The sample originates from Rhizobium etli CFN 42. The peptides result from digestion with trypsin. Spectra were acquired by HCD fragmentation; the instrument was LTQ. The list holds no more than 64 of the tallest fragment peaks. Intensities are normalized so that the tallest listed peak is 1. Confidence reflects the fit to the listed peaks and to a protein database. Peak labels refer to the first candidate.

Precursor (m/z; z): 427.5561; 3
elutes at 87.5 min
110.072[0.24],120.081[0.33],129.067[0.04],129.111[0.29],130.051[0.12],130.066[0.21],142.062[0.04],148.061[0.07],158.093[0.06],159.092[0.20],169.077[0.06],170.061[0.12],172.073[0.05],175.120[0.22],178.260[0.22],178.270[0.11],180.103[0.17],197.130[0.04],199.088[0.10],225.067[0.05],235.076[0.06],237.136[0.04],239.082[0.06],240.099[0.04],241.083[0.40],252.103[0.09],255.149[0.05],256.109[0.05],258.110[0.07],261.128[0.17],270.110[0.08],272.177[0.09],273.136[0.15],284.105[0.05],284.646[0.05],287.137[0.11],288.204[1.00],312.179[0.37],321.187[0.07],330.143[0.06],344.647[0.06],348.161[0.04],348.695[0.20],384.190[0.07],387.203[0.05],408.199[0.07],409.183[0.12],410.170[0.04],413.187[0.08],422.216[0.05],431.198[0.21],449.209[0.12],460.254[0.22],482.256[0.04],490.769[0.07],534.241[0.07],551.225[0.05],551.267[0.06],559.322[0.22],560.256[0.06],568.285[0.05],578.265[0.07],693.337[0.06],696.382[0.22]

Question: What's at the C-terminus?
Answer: R, that is, arginine.

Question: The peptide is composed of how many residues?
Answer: Number of residues: 11.

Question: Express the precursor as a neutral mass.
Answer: 1279.646 Da; that is (m/z − 1.00728) times 3.

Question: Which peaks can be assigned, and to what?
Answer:
175.120,y1+ +R
288.204,y2+ +I
460.254,y4+ +GD
559.322,y5+ +V
696.382,y6+ +H
348.695,y6++
490.769,y9++ +NGI
158.093,y1-NH3+
482.256,y9-NH3++
284.105,b2-NH3+
273.136,a2+
409.183,int. HVGD
422.216,int. NGIH
110.072,immonium H
159.092,immonium W

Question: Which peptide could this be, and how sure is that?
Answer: NWNGIHVGDIR
Assignment confidence: firm, 99%

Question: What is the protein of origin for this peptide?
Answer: L-asparaginase II protein (RHE_CH01144, Q2KB35), residues 318 to 328.

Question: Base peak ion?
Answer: The ion at m/z 288.204 is y2+, corresponding to the last 2 residues (IR), charge 1+.

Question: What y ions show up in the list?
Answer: y1, y2, y4, y5, y6 and y9.

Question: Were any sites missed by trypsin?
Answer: Missed cleavages: none.